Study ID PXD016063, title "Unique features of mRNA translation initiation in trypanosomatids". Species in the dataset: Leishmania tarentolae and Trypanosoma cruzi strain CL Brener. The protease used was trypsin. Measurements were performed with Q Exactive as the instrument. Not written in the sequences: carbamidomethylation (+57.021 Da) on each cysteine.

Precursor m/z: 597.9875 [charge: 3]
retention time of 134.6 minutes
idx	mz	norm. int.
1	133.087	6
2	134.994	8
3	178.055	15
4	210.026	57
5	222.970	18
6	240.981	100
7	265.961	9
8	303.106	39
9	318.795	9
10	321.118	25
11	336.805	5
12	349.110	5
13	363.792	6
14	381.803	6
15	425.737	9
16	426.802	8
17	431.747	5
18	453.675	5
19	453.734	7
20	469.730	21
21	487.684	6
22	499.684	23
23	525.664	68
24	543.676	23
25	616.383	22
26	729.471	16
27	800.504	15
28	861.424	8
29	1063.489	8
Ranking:
* MRETIETMAIEIAKR, high
Mods: none
Formula: C75H134N22O24S2
Bonds covered: 4 of 14
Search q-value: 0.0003
Order not fixed by the main ion series: M1-T7, E11-R15
Annotation: 616.383 is y5, 729.471 is y6, 800.504 is y7, 861.424 is b7, 1063.489 is b9